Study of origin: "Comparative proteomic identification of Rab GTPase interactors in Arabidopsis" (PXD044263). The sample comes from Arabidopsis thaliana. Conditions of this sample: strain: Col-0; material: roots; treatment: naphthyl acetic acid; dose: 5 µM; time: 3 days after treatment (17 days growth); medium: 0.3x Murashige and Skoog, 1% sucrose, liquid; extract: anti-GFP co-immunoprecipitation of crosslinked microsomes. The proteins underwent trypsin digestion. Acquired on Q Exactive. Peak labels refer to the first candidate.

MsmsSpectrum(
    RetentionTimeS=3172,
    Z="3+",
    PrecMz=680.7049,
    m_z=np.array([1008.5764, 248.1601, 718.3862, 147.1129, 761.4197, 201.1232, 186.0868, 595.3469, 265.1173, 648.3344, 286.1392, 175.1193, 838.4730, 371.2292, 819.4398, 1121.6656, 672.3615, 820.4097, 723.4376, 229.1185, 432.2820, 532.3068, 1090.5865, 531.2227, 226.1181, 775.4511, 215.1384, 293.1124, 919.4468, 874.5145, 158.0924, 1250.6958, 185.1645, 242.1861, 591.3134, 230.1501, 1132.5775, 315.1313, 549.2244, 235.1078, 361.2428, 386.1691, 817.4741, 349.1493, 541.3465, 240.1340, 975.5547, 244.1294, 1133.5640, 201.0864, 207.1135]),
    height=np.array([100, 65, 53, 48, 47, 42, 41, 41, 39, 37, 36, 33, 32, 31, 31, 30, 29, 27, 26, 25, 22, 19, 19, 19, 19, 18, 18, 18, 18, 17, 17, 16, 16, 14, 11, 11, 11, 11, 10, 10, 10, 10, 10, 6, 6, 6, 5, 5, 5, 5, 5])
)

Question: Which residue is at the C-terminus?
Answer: K, lysine.

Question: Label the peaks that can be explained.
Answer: 147.1129 y1, 248.1601 y2, 361.2428 y3, 432.2820 y4, 595.3469 y5, 723.4376 y6, 838.4730 y7, 1008.5764 y9, 1121.6656 y10, 1250.6958 y11, 718.3862 y13++, 242.1861 b2, 371.2292 b3, 919.4468 b8, 230.1501 y2-H2O, 158.0924 int(AN-CO), 186.0868 int(AN), 201.0864 int(AE), 201.1232 int(LD-CO), 207.1135 int(YA-CO), 215.1384 int(IT), 229.1185 int(LD), 235.1078 int(YA), 244.1294 int(DK), 265.1173 int(EY-CO), 286.1392 int(GLD), 293.1124 int(EY), 315.1313 int(NAE), 349.1493 int(YAN), 386.1691 int(ANAE)

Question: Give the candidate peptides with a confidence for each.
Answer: LKEYANAEIGLDKYAITK (confidence 99%)